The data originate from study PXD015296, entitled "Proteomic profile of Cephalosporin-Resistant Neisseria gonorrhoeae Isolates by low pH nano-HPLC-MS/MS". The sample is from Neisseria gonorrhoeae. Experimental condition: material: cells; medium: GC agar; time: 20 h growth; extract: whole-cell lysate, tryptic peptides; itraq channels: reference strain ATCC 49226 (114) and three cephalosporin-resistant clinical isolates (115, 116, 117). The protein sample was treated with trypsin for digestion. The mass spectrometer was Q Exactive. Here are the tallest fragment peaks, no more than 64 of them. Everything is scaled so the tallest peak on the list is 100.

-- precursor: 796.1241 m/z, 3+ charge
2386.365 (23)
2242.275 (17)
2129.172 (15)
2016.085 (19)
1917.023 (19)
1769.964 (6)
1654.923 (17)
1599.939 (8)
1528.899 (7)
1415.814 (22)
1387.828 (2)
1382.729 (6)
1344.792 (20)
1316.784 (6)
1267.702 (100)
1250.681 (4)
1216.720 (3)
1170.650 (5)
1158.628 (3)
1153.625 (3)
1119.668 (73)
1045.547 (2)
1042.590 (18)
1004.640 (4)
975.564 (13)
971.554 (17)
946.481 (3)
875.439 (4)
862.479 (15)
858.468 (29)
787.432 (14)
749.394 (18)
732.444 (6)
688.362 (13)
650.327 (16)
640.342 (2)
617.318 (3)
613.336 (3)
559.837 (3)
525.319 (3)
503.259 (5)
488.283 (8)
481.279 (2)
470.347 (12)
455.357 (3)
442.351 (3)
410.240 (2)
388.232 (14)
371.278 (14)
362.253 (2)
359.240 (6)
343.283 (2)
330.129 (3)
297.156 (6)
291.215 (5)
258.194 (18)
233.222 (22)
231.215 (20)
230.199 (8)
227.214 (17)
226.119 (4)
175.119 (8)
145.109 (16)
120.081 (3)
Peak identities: {"120.081": "imm F", "145.109": "cleaved tag", "175.119": "y1", "226.119": "PQ internal", "230.199": "a1", "258.194": "b1", "297.156": "PQA internal", "330.129": "AEE internal", "343.283": "a2", "359.240": "y3", "371.278": "b2", "388.232": "DK(itraq4) internal", "410.240": "PQAI internal", "442.351": "a3", "470.347": "b3", "481.279": "PQAIA internal", "488.283": "y4", "503.259": "DK(itraq4)D internal", "650.327": "FDK(itraq4)D internal", "688.362": "y6", "732.444": "b5", "787.432": "y7", "858.468": "y8", "971.554": "y9", "1004.640": "b6", "1042.590": "y10", "1119.668": "b7", "1153.625": "y11-NH3", "1170.650": "y11", "1216.720": "b8", "1250.681": "y12-NH3", "1267.702": "y12", "1382.729": "y13", "1387.828": "a10", "1415.814": "b10", "1528.899": "b11", "1599.939": "b12", "1654.923": "y14", "1769.964": "y15", "1917.023": "y16", "2016.085": "y17", "2129.172": "y18", "2386.365": "precursor"}
What it could be:
  (itraq4)-LIVFDK(itraq4)DPQAIAVAEELAR (0.99)
Calculated mass: 2385.3511 Da
Precursor error: -0.3 ppm
Explained intensity: 76%
Source protein: Ribosomal RNA small subunit methyltransferase H (rsmH, Q5F6K7)
Residues: 53-71
Observed mass: 2385.350 Da
Residues whose order the peaks leave open: A14-E15, L17-A18